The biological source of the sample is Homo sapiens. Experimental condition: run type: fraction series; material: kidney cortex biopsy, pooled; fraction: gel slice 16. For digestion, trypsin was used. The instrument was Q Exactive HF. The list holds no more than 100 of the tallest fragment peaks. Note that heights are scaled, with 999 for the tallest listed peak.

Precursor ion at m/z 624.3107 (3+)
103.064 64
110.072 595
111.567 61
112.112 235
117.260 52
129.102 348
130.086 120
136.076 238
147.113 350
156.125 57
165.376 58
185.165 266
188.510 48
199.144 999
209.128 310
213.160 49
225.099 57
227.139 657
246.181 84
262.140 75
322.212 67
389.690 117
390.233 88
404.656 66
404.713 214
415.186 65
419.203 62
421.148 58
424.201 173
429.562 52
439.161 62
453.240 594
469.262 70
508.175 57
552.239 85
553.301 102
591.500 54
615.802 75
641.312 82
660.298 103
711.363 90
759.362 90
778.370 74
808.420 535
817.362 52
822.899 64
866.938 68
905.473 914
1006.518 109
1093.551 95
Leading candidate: (+26)-LSLEGDHSTPPSAYGSVK (prob. 90%)
PTMs: an acetaldehyde adduct on the N-terminus
Calculated mass: 1869.9109 Da
Error: -0.3 ppm
Intensity explained: 82%
Observed mass: 1869.910 Da
Stretches of unproven order: L1-S2, L3-E4, G5-D6, S12-A13, G15-S16
Peak annotations:
Imm-H	110.07
a(1)	112.11
y(1)-H2O	129.10
y(1)-NH3	130.09
Imm-Y	136.08
y(1)	147.11
a(2)	199.14
b(2)-H2O	209.13
int HS	225.10
b(2)	227.14
y(2)	246.18
b(3)-H2O	322.21
b(7)^2	389.69
y(4)	390.23
y(8)^2	404.71
b(8)-H2O^2	424.20
y(9)^2	453.24
b(4)	469.26
y(5)	553.30
y(12)^2	615.80
b(6)	641.31
y(7)	711.36
b(7)	778.37
y(8)	808.42
y(16)^2	822.90
y(9)	905.47
y(10)	1006.52
y(11)	1093.55